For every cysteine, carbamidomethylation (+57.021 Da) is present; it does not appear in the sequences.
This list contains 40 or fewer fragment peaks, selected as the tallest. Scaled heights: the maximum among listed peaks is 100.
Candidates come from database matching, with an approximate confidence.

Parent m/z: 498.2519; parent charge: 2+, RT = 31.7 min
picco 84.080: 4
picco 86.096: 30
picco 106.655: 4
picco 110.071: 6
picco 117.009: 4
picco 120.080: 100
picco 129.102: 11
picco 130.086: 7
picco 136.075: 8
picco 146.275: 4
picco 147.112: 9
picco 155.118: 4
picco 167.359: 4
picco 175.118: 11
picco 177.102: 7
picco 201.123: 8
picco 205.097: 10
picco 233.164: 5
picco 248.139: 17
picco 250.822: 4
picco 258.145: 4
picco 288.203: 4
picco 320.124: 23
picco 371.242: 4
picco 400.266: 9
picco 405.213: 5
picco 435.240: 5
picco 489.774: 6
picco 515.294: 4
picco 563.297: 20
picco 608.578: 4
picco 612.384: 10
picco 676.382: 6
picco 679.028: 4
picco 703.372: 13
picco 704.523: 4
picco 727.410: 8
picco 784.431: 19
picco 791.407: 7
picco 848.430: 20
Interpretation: FGDIQM[Oxidation]LR
Chance of being right: 99%
Chemical formula: C43H70N12O13S | Calculated mass: 994.4906 Da | Error: -1.4 ppm | Precursor neutral mass: 994.489 Da
Annotation: [(86.096, "imm. L/I"), (120.080, "imm. F"), (175.118, "y1"), (177.102, "a2"), (205.097, "b2"), (288.203, "y2"), (320.124, "b3"), (371.242, "y3-CH4SO"), (435.240, "y3"), (563.297, "y4"), (612.384, "y5-CH4SO"), (676.382, "y5"), (727.410, "y6-CH4SO"), (784.431, "y7-CH4SO"), (791.407, "y6"), (848.430, "y7")]

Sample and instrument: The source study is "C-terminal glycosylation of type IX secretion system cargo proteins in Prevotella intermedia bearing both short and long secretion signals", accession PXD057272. Material from Prevotella intermedia ATCC 25611 = DSM 20706 was analysed. Sample details: strain: ATCC 25611; medium: brain-heart infusion and tryptic soy broth with hemin, vitamin K and cysteine; time: 24 h growth. Peptides were generated by digestion with trypsin. The instrument in this experiment was Orbitrap Fusion Lumos.